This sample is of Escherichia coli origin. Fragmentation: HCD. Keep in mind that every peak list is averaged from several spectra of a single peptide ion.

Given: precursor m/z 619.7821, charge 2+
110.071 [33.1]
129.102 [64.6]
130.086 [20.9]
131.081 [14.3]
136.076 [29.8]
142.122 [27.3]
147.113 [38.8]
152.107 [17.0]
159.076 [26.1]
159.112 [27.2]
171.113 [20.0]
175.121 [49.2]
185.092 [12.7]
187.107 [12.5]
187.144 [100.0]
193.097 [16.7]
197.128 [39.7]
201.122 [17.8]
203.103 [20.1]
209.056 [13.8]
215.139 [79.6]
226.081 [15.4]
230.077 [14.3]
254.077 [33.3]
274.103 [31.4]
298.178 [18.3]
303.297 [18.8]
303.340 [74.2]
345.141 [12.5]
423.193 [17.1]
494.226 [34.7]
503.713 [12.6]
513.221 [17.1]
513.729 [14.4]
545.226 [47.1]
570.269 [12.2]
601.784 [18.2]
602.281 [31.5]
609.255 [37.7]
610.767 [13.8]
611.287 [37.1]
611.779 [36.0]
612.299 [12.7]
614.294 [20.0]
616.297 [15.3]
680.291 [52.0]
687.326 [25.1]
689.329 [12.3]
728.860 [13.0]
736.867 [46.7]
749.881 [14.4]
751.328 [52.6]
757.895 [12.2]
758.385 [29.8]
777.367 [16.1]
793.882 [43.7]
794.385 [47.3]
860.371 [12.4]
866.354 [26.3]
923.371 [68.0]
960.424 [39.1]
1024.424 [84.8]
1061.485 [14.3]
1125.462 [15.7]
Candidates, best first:
1) LTTGDAADAM(+15.99)EK, probability 99%
Modified residues: oxidation on M10
Theoretical neutral mass: 1237.5496 Da
Intensity explained: 52%
Bond coverage: 10 of 11
From protein: HTH-type transcriptional regulator IlvY (ilvY, P05827)
Organism: Escherichia coli
Residues the ladder does not order: M10-E11
Fragment ions:
187.14 → a2
1024.42 → y10
215.14 → b2
923.37 → y9
129.10 → y1-H2O
751.33 → y7
680.29 → y6
197.13 → b2-H2O
960.42 → y10-CH4SO
147.11 → y1
609.26 → y5
494.23 → y4
274.10 → int. TGD
866.35 → y8
159.08 → int. TG
687.33 → y7-CH4SO
130.09 → y1-NH3
203.10 → int. TT
298.18 → b3-H2O
423.19 → y3
1125.46 → y11
616.30 → y6-CH4SO
1061.49 → y11-CH4SO
131.08 → int. TG-CO
185.09 → int. TT-H2O
612.30 → b7-H2O
503.71 → y10-H2O 2+
345.14 → int. TGDA